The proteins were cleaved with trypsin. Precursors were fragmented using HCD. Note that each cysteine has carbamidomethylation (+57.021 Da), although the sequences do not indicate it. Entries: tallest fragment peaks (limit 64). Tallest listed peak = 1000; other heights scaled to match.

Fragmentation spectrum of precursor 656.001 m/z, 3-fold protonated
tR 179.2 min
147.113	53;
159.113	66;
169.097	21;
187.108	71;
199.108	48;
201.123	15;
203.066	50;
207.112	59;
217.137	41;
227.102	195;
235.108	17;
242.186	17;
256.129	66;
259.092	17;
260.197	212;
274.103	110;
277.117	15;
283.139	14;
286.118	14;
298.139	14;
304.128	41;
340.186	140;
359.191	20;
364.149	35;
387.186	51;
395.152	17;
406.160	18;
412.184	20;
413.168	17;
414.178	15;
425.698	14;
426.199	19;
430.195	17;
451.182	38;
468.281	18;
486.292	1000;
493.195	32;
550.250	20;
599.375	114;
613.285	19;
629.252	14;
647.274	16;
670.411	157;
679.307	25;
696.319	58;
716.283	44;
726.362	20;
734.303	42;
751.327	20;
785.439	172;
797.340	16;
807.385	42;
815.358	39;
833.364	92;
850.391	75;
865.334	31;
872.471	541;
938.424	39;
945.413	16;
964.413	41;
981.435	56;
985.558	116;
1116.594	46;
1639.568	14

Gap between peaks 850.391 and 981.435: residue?
The difference is 131.044, which corresponds to methionine (M), residue mass 131.040.

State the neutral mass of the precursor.
1964.981 Da, calculated as (m/z − 1.00728) × 3.

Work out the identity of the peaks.
147.113 [y1 +K], 260.197 [y2 +L], 486.292 [y4 +PE], 599.375 [y5 +I], 670.411 [y6 +A], 785.439 [y7 +D], 872.471 [y8 +S], 985.558 [y9 +I], 1116.594 [y10 +M], 187.108 [b2 +VS], 550.250 [b5 +SFE], 850.391 [b7 +EK(carb)], 425.698 [b7^2], 981.435 [b8 +M], 242.186 [y2-18], 468.281 [y4-18], 169.097 [b2-18], 256.129 [b3-18], 833.364 [b7-17], 964.413 [b8-17], 159.113 [a2], 199.108 [int(PE-28)], 201.123 [int(IS)], 203.066 [int(SD)], 207.112 [int(SF-28)], 227.102 [int(PE)], 235.108 [int(SF)], 259.092 [int(EE)], 274.103 [int(SDA)], 277.117 [int(FE)], 340.186 [int(IPE)], 364.149 [int(SFE)], 387.186 [int(ISDA)], 406.160 [int(FEE)], 412.184 [int(EEK(carb)-18)], 430.195 [int(EEK(carb))], 451.182 [int(SSFE)], 493.195 [int(SFEE)]

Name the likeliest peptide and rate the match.
VSSFEEK(carb)MISDAIPELK
Chance of being right: 98%

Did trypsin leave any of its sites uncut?
Count: 0.

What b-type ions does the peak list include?
b2, b5, b7 and b8.